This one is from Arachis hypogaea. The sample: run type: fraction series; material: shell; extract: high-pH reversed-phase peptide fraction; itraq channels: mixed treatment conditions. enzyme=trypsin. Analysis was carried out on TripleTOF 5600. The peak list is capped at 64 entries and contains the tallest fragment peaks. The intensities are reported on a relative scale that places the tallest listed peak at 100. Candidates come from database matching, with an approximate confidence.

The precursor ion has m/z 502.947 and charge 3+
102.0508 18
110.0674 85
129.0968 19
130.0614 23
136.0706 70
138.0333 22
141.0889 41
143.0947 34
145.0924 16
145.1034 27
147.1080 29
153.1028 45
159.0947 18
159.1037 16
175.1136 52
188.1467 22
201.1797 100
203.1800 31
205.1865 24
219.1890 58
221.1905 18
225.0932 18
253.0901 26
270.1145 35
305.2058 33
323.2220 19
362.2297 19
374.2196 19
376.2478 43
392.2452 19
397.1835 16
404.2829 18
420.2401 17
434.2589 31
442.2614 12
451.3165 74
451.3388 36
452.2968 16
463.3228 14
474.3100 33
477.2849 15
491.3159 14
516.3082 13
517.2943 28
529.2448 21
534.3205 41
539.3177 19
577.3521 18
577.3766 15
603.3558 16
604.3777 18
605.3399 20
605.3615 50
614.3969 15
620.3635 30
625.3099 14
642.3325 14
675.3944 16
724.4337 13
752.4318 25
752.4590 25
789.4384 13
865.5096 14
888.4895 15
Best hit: [iTRAQ8plex]-ATGAFILTASHN [confident]
Modified residues: an iTRAQ 8-plex tag on the N-terminus | Chemical formula: C60[13C]7H107N18[15N]O20 | Monoisotopic mass: 1505.8145 Da | Matched intensity: 18% | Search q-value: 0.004 | From protein: phosphoglucomutase (alpha-D-glucose-1,6-bisphosphate-dependent) (Ahy_A05g022320, A0A444Z2W0) | Species: Arachis hypogaea | Measured neutral mass: 1505.819 Da | Peptide ends: one end was not made by the enzyme
Annotation: 253.0901 = y2-NH3, 270.1145 = y2, 376.2478 = b1, 516.3082 = b3-H2O, 529.2448 = y5, 534.3205 = b3, 605.3615 = b4, 625.3099 = y6-NH3, 642.3325 = y6, 724.4337 = a5, 752.4318 = b5, 865.5096 = b6